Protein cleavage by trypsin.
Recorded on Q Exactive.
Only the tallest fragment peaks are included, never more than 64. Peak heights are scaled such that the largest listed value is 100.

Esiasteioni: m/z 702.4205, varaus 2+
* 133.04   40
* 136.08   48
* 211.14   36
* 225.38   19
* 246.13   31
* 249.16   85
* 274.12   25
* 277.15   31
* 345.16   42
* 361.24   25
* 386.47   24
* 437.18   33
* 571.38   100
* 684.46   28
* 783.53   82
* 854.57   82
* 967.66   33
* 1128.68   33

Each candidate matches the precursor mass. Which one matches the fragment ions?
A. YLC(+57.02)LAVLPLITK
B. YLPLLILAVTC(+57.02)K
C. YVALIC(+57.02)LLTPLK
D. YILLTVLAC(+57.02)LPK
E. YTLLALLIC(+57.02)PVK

The peptide is YLC(+57.02)LAVLPLITK (A).

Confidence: confident, 99%
Peak annotations: 133.04 [Imm-C(cam)]; 136.08 [Imm-Y]; 211.14 [internal LP]; 246.13 [internal LC(+57.02)-CO]; 249.16 [a2+]; 274.12 [internal LC(+57.02)]; 277.15 [b2+]; 345.16 [internal C(+57.02)LA]; 361.24 [y3+]; 437.18 [b3+]; 571.38 [y5+]; 684.46 [y6+]; 783.53 [y7+]; 854.57 [y8+]; 967.66 [y9+]